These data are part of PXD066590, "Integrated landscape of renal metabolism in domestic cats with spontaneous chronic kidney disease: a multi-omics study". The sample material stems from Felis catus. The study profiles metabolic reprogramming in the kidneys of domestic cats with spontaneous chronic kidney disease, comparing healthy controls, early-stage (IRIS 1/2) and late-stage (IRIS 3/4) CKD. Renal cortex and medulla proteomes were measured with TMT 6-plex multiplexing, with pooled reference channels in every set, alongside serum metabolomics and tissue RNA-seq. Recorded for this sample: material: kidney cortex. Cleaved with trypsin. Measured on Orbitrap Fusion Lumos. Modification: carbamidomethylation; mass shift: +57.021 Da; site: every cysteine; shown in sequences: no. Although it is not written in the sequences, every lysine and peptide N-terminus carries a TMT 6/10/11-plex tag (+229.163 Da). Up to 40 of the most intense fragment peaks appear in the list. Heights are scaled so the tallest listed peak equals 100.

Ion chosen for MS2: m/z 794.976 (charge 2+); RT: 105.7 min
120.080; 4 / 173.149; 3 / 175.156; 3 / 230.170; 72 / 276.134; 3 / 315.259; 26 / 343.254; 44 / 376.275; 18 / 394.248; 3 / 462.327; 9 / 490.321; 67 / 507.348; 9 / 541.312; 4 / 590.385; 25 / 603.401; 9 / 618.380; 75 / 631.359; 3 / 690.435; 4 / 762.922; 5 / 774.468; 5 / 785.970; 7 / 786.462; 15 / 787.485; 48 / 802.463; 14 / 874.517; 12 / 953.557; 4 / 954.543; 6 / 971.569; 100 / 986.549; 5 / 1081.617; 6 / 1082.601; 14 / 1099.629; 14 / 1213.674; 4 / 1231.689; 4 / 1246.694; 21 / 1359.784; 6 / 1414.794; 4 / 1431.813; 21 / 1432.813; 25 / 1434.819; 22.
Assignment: LFQPSPSLNK, probability 99%
Molecular formula: C68[13C]8H123N15[15N]2O19
Monoisotopic mass: 1587.9390 Da
Share of listed intensity explained: 86%
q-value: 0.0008
Taxon: Felis catus
Termini: one end was not made by the enzyme
Peak labels: 376.275 [y1+]; 603.401 [y3+]; 690.435 [y4+]; 787.485 [y5+]; 394.248 [y5++]; 874.517 [y6+]; 971.569 [y7+]; 1246.694 [y9+]; 343.254 [b1+]; 490.321 [b2+]; 618.380 [b3+]; 802.463 [b5+]; 986.549 [b7+]; 1099.629 [b8+]; 1213.674 [b9+]; 953.557 [y7-H2O+]; 954.543 [y7-NH3+]; 541.312 [y8-H2O++]; 1081.617 [b8-H2O+]; 1082.601 [b8-NH3+]; 315.259 [a1+]; 462.327 [a2+]; 590.385 [a3+]; 774.468 [a5+]; 785.970 [p-H2O++]; 786.462 [p-NH3++]; 276.134 [FQ internal]; 120.080 [imm F]; 230.170 [intact tag]